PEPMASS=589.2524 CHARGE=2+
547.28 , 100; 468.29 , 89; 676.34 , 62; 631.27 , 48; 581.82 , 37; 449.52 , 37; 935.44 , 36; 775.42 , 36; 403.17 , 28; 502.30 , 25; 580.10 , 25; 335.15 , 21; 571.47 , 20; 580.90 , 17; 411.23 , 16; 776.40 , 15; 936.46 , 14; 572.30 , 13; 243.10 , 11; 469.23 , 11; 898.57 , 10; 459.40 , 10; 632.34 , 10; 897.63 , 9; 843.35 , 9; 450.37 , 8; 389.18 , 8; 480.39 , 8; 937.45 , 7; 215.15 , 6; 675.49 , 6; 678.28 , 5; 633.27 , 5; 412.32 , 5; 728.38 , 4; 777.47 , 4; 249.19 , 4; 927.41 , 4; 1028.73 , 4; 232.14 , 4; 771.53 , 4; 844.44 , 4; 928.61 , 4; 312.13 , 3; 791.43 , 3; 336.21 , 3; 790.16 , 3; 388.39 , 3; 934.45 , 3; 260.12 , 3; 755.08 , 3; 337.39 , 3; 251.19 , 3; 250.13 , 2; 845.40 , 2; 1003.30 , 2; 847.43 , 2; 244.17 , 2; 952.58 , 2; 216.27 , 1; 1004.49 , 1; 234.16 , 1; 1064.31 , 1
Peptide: EEQLMDPC[Carbamidomethyl]R - good, 90%
Monoisotopic mass: 1176.4903 Da; Bonds covered: 3 of 8; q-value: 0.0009; Species: Mus musculus; Order taken from the database: E1-L4, D6-P7, C8-R9
Assignments:
ion	m/z
y2	335.15
b5	631.27
y5	678.28
b7	843.35

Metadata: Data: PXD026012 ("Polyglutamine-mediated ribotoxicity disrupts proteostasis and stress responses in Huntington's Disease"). Organisms in this study: Homo sapiens and Mus musculus. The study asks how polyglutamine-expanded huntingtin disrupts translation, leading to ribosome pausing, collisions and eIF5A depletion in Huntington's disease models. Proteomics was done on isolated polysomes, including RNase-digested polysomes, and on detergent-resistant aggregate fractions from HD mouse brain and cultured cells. Conditions of this sample: method: CID, ion trap MS/MS peak list (MaxQuant). Peptides were generated by digestion with trypsin. Processing: isotope clusters collapsed and converted to charge 1; other peaks left as measured.